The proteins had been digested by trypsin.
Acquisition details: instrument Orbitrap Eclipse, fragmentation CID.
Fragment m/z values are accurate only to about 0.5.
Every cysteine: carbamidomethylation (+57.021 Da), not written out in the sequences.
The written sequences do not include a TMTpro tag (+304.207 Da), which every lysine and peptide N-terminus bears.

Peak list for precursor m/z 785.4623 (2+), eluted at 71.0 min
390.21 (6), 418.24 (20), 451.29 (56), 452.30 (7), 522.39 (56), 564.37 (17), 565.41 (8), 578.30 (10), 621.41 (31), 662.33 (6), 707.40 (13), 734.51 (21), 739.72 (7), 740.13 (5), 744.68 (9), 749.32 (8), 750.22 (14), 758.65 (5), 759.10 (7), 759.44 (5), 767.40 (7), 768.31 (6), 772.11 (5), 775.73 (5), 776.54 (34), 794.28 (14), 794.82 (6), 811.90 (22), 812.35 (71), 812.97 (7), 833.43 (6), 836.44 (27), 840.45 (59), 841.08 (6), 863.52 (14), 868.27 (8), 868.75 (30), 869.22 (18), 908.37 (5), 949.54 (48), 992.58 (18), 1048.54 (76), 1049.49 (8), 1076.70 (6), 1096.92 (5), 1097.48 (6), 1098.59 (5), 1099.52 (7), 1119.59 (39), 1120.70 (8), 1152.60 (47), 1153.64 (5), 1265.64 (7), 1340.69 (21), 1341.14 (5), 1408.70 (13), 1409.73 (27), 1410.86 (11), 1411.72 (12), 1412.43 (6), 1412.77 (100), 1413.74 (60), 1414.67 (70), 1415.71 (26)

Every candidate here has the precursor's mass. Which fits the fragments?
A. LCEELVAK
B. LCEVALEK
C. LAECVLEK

A, i.e. LCEELVAK.

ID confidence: 99%
Fragment matches:
1048.54: b6
451.29: y1
522.39: y2
949.54: b5
1152.60: y7
1119.59: b7
776.54: p-H2O(2+)
621.41: y3
836.44: b4
734.51: y4
418.24: b1
992.58: y6
863.52: y5
707.40: b3
578.30: b2
1049.49: b6 iso1
1120.70: b7 iso1
452.30: y1 iso1
390.21: a1
1153.64: y7 iso1